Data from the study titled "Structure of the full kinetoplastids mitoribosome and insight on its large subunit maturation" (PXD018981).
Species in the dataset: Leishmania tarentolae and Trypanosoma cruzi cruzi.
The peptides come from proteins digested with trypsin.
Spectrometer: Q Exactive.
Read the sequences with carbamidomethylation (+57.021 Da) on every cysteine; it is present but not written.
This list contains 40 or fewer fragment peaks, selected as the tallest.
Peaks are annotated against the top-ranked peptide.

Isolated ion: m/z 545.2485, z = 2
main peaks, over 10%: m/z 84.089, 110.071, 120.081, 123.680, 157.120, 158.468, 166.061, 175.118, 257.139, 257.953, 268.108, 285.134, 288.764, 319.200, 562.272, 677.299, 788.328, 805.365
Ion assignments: 175.118 y1 +R, 562.272 y4 +NIC, 677.299 y5 +D, 285.134 b2 +FH, 788.328 y6-NH3, 257.139 a2, 110.071 Imm-H, 120.081 Imm-F
ID: FHQDNICR (prob. 0.99)
PTMs: only the fixed ones; Elemental formula: C45H68N16O14S; Precursor error: +0.3 ppm; Bond coverage: 4 of 7; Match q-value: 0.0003; Species: Leishmania tarentolae; Residues the ladder does not order: F1-H2, N5-C7